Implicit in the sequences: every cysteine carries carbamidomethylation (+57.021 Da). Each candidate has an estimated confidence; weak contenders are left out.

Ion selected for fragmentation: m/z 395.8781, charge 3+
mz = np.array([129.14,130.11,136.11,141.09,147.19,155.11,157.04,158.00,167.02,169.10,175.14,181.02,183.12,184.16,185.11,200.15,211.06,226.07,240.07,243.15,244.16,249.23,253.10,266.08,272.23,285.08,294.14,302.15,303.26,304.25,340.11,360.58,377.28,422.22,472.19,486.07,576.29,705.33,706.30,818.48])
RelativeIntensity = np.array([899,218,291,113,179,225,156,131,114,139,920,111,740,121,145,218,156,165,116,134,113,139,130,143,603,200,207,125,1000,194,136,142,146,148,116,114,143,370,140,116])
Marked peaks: 175.14 (y1+), 303.26 (y2+), 576.29 (y5+), 705.33 (y6+), 818.48 (y7+), 129.14 (b2+), 200.15 (b3+), 253.10 (b4-H2O+), 243.15 (a4+), 706.30 (y6+ isotope)
ID: AGAAPIESADKR 0.99
Mods: none | Formula: C49H84N16O18 | Error: -2.1 ppm | Cleavages seen: 7 of 11 | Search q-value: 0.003 | Order not fixed by the main ion series: A1-G2, A4-P5, S8-D10

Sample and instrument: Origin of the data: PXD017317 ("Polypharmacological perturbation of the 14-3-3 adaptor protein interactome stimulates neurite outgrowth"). Sample species: Rattus norvegicus. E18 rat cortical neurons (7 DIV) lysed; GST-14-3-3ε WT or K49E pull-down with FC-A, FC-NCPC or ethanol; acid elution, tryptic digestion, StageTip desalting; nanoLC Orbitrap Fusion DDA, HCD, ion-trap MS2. Sample details: material: cortical neuron lysate; time: 7 days in vitro; extract: GST-14-3-3 epsilon pull-down. The peptides come from proteins digested with trypsin. The instrument used was Orbitrap Fusion. Fragments were measured at unit resolution, so match them within 0.5 m/z.